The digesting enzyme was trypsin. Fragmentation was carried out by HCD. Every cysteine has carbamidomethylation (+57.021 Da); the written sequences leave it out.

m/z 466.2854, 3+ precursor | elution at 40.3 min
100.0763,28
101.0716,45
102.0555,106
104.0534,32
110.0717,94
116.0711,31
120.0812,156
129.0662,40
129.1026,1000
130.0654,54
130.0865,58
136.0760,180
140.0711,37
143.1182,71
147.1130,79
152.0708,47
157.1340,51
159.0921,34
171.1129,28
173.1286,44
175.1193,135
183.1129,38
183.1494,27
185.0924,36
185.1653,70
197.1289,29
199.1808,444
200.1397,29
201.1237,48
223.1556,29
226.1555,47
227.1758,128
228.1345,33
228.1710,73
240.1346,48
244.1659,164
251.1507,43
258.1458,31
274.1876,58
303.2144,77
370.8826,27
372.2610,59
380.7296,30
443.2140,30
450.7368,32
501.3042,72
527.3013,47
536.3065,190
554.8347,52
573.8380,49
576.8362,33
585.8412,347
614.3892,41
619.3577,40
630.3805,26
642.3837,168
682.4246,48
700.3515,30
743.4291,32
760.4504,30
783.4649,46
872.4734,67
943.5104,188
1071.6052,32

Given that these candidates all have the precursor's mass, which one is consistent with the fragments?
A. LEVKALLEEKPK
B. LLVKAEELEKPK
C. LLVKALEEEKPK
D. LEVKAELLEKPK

LLVKAEELEKPK, listed as B. The number of matched b and y ions is 7 for A, 14 for B, 12 for C and 8 for D.

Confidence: very strong, 99%
Fragment annotation: 102.0555 -> Imm-E; 129.1026 -> y1-H2O+; 130.0865 -> y1-NH3+; 147.1130 -> y1+; 199.1808 -> a2+; 200.1397 -> internal KA; 226.1555 -> y2-H2O+; 227.1758 -> b2+; 228.1710 -> internal VK; 240.1346 -> internal EK-H2O; 244.1659 -> y2+; 258.1458 -> internal EK; 372.2610 -> y3+; 443.2140 -> internal AEEL; 501.3042 -> y4+; 527.3013 -> y9-H2O++; 536.3065 -> y9++; 576.8362 -> y10-H2O++; 585.8412 -> y10++; 614.3892 -> y5+; 642.3837 -> y11++; 743.4291 -> y6+; 783.4649 -> b7+; 872.4734 -> y7+; 943.5104 -> y8+; 1071.6052 -> y9+